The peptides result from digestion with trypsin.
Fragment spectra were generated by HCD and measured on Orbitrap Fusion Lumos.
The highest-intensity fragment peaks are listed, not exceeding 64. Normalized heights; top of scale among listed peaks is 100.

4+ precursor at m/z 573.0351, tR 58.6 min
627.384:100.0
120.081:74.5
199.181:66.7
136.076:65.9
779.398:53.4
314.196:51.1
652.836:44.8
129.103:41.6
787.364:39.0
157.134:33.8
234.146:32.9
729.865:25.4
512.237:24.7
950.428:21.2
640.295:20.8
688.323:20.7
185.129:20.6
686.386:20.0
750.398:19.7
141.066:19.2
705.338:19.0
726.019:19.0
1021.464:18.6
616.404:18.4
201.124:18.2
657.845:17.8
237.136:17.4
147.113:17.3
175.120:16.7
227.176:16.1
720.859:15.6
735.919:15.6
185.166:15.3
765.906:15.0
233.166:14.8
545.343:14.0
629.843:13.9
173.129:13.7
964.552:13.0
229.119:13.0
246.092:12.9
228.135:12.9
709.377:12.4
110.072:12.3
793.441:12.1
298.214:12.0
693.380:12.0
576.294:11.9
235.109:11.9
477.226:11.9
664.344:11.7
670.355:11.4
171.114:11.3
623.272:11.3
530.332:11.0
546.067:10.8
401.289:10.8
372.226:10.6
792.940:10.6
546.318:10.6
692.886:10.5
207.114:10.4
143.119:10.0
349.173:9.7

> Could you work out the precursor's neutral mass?
2288.111 Da, where the mass equals 4 times (m/z − 1.00728).

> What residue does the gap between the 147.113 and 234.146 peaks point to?
A residue mass of 87.032, that of serine (S), matches the observed gap of 87.033.

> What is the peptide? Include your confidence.
- IIGDHTDKFIQAYFQYDSK | firm

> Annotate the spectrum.
110.072 = immonium H, 120.081 = immonium F, 129.103 = y1-H2O, 136.076 = immonium Y, 147.113 = y1, 199.181 = a2, 227.176 = b2, 234.146 = y2, 349.173 = y3, 512.237 = y4, 623.272 = y5-NH3, 640.295 = y5, 670.355 = b12^2, 688.323 = y17^3, 705.338 = y11^2, 726.019 = y18^3, 787.364 = y6, 950.428 = y7, 1021.464 = y8